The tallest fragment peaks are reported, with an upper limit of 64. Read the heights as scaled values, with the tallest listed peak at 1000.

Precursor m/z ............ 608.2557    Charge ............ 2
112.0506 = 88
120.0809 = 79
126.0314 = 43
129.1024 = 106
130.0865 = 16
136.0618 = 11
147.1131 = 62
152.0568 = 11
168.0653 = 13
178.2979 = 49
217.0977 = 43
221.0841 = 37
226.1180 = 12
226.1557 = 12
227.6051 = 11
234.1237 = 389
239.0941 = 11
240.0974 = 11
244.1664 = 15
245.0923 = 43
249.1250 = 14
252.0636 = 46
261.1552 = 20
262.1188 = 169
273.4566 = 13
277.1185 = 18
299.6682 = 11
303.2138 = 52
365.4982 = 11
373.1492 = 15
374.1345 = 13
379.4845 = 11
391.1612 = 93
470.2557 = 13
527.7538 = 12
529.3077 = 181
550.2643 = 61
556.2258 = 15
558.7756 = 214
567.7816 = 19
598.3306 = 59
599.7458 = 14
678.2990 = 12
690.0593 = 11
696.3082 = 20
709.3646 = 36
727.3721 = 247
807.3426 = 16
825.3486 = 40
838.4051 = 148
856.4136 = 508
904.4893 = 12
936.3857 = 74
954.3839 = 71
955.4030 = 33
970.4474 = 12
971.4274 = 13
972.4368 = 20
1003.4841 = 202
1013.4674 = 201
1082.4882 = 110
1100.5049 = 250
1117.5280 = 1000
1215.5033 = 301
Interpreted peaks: y1+ +K (147.11) | y2+ +R (303.21) | y4+ +PE (529.31) | y5+ +S[Phospho] (696.31) | y6+ +E (825.35) | y7+ +E (954.38) | b2+ +NF (262.12) | b3+ +E (391.16) | y1-H2O+ (129.10) | y1-NH3+ (130.09) | y5-H3PO4+ (598.33) | y5-H2O+ (678.30) | y5-H3PO4++ (299.67) | y6-H3PO4+ (727.37) | y6-H2O+ (807.34) | y7-H3PO4+ (856.41) | y7-H2O+ (936.39) | y8-H3PO4+ (1003.48) | b2-NH3+ (245.09) | b3-H2O+ (373.15) | b3-NH3+ (374.13) | b8-H3PO4+ (971.43) | a2+ (234.12) | prec-NH3++ (599.75) | prec+ (1215.50) | FE-CO internal (249.13) | FE internal (277.12) | imm. F (120.08) | y7+ iso1 (955.40)
First choice: NFEES[Phospho]PERK
Match confidence: 0.99
Not ruled out: none close
Modified residues: phosphorylation on S5; Chemical formula: C48H75N14O21P; Error: -0.0 ppm; Matched intensity: 52%; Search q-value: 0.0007; Protein match: CRC domain-containing protein (A0A913WTJ2); Protein's organism: Exaiptasia diaphana; Precursor neutral mass: 1214.497 Da; Stretches of unproven order: N1-F2, P6-E7

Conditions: The sample was taken from Exaiptasia diaphana. Phosphoproteomics of the sea anemone Aiptasia comparing aposymbiotic (symbiont-free) and symbiotic anemones. Sample details: material: whole anemones; extract: TiO2 phosphopeptide enrichment after high pH fractionation. Digestion of the proteins employed trypsin. Note that fragments of known charge are reported as if singly charged.